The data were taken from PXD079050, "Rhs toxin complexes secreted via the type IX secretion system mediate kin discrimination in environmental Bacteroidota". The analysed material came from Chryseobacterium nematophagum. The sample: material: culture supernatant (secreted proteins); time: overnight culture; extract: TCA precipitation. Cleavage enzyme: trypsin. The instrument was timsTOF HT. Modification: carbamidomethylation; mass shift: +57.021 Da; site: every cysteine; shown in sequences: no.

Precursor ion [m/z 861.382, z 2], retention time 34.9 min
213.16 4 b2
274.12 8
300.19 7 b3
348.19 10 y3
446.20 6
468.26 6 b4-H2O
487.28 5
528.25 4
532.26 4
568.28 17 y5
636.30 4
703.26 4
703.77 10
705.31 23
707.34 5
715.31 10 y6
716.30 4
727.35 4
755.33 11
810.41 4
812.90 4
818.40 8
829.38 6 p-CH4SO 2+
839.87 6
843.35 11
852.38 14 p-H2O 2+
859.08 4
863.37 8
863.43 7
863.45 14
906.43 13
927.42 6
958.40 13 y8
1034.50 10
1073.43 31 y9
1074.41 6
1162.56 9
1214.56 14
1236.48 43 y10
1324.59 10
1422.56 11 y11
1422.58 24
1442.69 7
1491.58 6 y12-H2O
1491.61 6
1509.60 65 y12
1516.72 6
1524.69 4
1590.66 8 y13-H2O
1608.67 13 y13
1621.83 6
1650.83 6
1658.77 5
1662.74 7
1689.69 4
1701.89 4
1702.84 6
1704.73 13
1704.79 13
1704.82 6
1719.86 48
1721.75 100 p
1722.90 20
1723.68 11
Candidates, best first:
#1 LVSWYDNEM[+15.9949]GYSNK | near certain, 99%
Modifications: oxidation on M9 | Monoisotopic mass: 1720.7403 Da | Share of listed intensity explained: 46% | Bond coverage: 9 of 13 | Source protein: Glyceraldehyde-3-phosphate dehydrogenase (gap, A0A3M7L5I1) | Position in protein: 310-323 | Species: Chryseobacterium nematophagum | Observed mass: 1720.749 Da